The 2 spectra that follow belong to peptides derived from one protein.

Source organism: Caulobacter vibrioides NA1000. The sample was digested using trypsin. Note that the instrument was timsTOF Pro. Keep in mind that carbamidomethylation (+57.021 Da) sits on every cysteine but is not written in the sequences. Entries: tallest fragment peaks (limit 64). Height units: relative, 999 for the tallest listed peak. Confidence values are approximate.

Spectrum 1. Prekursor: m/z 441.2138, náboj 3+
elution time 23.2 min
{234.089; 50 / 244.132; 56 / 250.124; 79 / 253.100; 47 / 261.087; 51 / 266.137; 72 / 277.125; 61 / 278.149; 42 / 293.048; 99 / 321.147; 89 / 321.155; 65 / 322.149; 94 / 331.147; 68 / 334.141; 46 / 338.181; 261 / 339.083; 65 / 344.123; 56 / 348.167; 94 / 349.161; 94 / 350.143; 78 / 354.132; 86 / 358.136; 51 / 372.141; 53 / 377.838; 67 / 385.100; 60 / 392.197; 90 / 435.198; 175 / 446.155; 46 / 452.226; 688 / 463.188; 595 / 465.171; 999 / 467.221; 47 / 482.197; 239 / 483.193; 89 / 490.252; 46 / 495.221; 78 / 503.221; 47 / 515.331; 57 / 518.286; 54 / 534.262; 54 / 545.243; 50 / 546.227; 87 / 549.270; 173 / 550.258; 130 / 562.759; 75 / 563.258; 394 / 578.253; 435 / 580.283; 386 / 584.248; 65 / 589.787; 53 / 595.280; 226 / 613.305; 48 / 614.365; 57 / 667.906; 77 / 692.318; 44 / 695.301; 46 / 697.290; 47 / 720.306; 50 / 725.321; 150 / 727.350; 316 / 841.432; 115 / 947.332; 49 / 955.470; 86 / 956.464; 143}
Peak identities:
  465.171 b4-17
  452.226 y3
  578.253 b5-17
  563.258 y4-17
  580.283 y4
  727.350 y5
  338.181 y2
  482.197 b4
  595.280 b5
  435.198 y3-17
  725.321 b6-17
  349.161 b3-18
  955.470 y7
  350.143 b3-17
  321.155 y2-17
  467.221 int. THDI
Ranked matches:
  QTHDIFQNYR (confident, 99%)

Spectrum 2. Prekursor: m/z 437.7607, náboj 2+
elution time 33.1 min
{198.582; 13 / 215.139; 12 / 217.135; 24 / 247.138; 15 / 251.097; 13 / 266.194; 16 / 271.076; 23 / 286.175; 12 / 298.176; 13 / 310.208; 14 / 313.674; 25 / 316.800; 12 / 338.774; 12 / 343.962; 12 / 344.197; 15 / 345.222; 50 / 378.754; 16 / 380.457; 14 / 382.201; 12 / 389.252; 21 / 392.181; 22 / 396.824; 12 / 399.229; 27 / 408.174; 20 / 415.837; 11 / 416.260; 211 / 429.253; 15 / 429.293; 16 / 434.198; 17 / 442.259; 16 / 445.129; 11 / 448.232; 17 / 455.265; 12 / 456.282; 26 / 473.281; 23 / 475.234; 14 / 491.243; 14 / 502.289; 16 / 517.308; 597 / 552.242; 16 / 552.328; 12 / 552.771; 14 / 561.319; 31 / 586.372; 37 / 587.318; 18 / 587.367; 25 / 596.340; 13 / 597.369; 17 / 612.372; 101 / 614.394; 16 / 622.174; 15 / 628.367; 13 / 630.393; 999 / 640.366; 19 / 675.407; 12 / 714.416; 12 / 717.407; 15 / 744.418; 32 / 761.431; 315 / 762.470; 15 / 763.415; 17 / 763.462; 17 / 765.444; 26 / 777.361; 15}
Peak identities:
  630.393 y6
  517.308 y5
  761.431 y7
  416.260 y4
  345.222 y3
  399.229 y4-17
  217.135 a2
  587.318 b6
  215.139 int. LT
  286.175 int. LTA
Ranked matches:
  LMLTAGIR (confident, 99%)

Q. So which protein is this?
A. TonB-dependent receptor (CCNA_03227, A0A0H3CB54).

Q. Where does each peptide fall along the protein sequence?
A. QTHDIFQNYR (413-422), LMLTAGIR (465-472).

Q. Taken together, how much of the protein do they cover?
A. 2% coverage, from 18 of 796 residues.